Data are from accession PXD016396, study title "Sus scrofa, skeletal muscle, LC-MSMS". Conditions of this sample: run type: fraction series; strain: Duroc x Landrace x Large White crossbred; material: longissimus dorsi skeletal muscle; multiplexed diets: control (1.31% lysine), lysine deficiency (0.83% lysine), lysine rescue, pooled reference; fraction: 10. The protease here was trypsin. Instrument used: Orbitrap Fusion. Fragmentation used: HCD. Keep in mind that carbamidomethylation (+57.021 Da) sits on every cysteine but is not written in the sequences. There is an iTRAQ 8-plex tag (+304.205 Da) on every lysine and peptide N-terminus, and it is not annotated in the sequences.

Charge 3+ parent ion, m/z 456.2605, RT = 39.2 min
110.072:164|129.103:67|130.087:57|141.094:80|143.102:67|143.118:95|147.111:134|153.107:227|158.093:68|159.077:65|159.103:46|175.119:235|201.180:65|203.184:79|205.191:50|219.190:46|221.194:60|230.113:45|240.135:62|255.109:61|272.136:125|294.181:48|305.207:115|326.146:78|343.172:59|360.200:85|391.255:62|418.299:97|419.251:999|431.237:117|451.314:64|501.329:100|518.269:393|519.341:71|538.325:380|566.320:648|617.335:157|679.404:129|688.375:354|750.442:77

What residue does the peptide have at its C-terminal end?
Arginine, symbol R.

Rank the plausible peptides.
NFIAVSAANR - 99%

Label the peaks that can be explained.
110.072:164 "?"|129.103:67 "?"|130.087:57 "?"|141.094:80 "?"|143.102:67 "?"|143.118:95 "?"|147.111:134 "?"|153.107:227 "?"|158.093:68 "y1-NH3"|159.077:65 "int. SA"|159.103:46 "?"|175.119:235 "y1"|201.180:65 "?"|203.184:79 "?"|205.191:50 "?"|219.190:46 "?"|221.194:60 "?"|230.113:45 "int. SAA"|240.135:62 "?"|255.109:61 "?"|272.136:125 "y2-NH3"|294.181:48 "?"|305.207:115 "?"|326.146:78 "?"|343.172:59 "y3-NH3"|360.200:85 "y3"|391.255:62 "a1"|418.299:97 "?"|419.251:999 "b1"|431.237:117 "y4"|451.314:64 "?"|501.329:100 "?"|518.269:393 "y5"|519.341:71 "?"|538.325:380 "a2"|566.320:648 "b2"|617.335:157 "y6"|679.404:129 "b3"|688.375:354 "y7"|750.442:77 "b4"